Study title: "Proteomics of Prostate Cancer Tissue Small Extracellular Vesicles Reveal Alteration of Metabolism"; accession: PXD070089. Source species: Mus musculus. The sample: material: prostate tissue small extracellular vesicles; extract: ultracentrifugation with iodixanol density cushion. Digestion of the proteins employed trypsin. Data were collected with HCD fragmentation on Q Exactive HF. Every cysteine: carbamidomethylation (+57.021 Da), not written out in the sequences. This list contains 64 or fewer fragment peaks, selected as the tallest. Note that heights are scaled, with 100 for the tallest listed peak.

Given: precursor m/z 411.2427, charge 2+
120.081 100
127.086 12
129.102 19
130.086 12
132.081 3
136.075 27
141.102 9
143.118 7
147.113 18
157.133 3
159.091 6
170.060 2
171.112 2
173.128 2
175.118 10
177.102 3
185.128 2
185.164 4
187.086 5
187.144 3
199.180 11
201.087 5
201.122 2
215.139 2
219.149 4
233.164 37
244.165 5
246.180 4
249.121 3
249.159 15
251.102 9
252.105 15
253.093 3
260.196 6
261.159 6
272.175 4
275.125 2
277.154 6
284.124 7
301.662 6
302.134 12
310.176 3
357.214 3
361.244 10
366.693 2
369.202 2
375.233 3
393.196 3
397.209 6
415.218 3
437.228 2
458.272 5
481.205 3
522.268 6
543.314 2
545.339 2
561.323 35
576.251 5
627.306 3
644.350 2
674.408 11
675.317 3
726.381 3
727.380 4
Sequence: FLAETLK, probability 95%
Modified residues: none | Molecular formula: C39H64N8O11 | Calculated monoisotopic mass: 820.4695 Da | Precursor mass error: +1.7 ppm | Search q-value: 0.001 | Residues whose order the peaks leave open: A3-E4
Peak identities: immonium F (120.08) | y1-H2O (129.10) | y1-NH3 (130.09) | y1 (147.11) | int LA-CO (157.13) | int LA (185.13) | int TL-CO (187.14) | int AE (201.09) | int TL (215.14) | a2 (233.16) | y2 (260.20) | b2 (261.16) | int AET-H2O (284.12) | int AET (302.13) | y3 (361.24) | int LAET (415.22) | y5-H2O (543.31) | y5 (561.32) | y6 (674.41)